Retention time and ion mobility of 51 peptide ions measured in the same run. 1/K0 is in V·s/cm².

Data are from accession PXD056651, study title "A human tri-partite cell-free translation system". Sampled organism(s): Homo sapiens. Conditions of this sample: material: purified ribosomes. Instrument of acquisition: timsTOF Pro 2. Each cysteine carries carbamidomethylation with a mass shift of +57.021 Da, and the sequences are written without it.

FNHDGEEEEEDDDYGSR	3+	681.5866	19.2	0.854
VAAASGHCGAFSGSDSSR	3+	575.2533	16.3	0.863
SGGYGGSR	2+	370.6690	7.6	0.725
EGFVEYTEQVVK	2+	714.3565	68.6	0.980
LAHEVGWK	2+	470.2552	22.6	0.805
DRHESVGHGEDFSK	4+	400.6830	10.5	0.750
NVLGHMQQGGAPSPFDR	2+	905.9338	53.1	1.104
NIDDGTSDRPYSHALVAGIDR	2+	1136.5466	52.1	1.228
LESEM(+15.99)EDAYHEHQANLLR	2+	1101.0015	36.2	1.206
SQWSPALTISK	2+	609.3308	62.0	0.903
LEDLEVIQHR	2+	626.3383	45.7	0.938
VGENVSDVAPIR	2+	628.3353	49.0	0.931
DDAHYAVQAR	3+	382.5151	16.8	0.705
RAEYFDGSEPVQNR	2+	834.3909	31.4	1.036
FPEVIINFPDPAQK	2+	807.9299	97.2	1.019
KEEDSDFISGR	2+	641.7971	24.5	0.897
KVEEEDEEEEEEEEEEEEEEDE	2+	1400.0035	32.6	1.263
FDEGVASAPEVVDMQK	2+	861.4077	65.4	1.087
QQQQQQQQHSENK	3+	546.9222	1.4	0.780
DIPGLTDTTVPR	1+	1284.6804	67.8	1.546
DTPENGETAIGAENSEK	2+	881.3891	28.0	1.042
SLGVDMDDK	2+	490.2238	35.6	0.796
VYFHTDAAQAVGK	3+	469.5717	37.8	0.762
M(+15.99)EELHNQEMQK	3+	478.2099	12.5	0.796
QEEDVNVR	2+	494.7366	15.0	0.851
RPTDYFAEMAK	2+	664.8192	50.2	0.983
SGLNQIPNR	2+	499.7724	28.0	0.791
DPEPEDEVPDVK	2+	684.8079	45.5	0.959
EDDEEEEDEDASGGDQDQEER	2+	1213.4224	15.6	1.177
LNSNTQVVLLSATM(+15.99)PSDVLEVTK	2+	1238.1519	94.3	1.323
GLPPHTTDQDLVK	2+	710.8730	35.8	0.970
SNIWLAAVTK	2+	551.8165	73.3	0.851
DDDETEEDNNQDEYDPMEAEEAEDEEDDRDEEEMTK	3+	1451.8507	57.6	1.147
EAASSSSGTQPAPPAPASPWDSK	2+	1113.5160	53.1	1.152
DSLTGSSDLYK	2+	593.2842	41.4	0.909
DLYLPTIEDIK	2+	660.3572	93.0	0.933
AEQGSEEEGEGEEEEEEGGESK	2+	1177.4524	15.4	1.171
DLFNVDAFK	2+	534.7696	85.5	0.837
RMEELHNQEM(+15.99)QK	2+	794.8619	9.6	1.013
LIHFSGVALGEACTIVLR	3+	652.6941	90.2	0.854
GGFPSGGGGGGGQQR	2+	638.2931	16.0	0.884
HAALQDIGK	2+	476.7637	19.7	0.811
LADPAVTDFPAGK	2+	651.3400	58.6	0.930
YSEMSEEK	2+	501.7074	12.2	0.837
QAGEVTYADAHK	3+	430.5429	14.9	0.753
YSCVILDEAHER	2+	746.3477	43.5	1.049
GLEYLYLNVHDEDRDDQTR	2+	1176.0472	62.7	1.269
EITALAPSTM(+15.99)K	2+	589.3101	39.8	0.892
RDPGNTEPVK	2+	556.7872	9.5	0.862
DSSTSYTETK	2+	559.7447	12.0	0.848
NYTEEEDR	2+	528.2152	10.8	0.849